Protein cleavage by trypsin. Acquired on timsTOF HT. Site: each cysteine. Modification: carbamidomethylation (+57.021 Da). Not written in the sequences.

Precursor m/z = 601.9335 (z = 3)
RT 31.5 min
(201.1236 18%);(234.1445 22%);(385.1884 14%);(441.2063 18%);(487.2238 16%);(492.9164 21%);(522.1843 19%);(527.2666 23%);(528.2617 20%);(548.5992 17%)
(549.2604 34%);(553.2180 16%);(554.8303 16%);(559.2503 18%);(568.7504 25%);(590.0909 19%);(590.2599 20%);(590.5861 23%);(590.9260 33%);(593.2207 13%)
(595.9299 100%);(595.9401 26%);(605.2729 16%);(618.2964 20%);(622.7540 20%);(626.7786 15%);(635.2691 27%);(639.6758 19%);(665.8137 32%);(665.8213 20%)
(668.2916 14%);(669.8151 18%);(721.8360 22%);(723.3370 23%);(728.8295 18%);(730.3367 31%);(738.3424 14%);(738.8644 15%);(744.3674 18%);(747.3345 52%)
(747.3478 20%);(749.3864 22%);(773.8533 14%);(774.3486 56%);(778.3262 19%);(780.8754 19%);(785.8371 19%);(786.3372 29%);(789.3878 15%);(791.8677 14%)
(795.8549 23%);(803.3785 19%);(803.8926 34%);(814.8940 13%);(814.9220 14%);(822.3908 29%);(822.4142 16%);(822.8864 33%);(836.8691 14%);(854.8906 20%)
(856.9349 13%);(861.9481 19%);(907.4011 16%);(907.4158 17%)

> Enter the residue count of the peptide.
15 residues.

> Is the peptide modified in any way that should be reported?
Negative.

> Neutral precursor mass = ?
That works out to 1802.779 Da: (m/z − 1.00728) × 3.

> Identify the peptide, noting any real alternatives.
CPSEIRETYDFGDSK
Assignment confidence: high, 99%
Other contenders: none found

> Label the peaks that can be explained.
precursor-H2O^3+ (595.9299) | y14^2+ iso1 (822.8864) | y11^2+ (665.8137) | y12^2+ (730.3367) | y14^2+ (822.3908) | b13^2+ iso1 (786.3372) | b9^2+ (568.7504) | y2 (234.1445) | y12-NH3^2+ (721.8360) | b13^2+ (785.8371) | b8^2+ (487.2238) | y6 (668.2916) | y13^2+ (773.8533)

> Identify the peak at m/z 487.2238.
At m/z 487.2238 the ion is b8^2+, which denotes the first 8 residues (CPSEIRET), charge 2+.

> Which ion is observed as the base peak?
That peak, m/z 595.9299, is precursor-H2O^3+: the whole peptide after loss of water.